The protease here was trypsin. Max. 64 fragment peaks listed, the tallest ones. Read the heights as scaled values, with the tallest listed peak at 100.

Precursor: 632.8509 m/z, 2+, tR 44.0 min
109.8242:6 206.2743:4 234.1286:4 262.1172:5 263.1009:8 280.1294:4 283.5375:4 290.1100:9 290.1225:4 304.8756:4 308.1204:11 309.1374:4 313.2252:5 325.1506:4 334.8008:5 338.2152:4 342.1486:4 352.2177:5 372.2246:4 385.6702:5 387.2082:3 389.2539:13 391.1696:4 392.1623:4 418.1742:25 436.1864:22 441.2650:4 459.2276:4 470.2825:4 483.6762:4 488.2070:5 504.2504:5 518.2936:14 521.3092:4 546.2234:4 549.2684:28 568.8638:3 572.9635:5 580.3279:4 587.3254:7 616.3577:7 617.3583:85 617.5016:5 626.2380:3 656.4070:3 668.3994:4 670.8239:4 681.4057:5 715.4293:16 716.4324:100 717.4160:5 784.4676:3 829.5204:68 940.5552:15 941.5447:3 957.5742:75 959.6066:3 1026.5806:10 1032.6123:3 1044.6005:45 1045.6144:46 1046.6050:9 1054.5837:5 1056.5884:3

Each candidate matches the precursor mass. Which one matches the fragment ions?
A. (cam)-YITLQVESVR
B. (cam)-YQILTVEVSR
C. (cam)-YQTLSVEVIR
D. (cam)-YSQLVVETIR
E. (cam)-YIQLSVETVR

D, which is (cam)-YSQLVVETIR. Number of matched b and y ions: 1 for A, 1 for B, 1 for C, 10 for D and 1 for E.

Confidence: 85%
Assignments: 280.1294 a2 | 290.1100 b2-H2O | 308.1204 b2 | 372.2246 y3-NH3 | 389.2539 y3 | 418.1742 b3-H2O | 436.1864 b3 | 470.2825 y8-H2O 2+ | 518.2936 y4 | 549.2684 b4 | 617.3583 y5 | 716.4324 y6 | 829.5204 y7 | 940.5552 y8-NH3 | 957.5742 y8 | 1026.5806 y9-H2O | 1044.6005 y9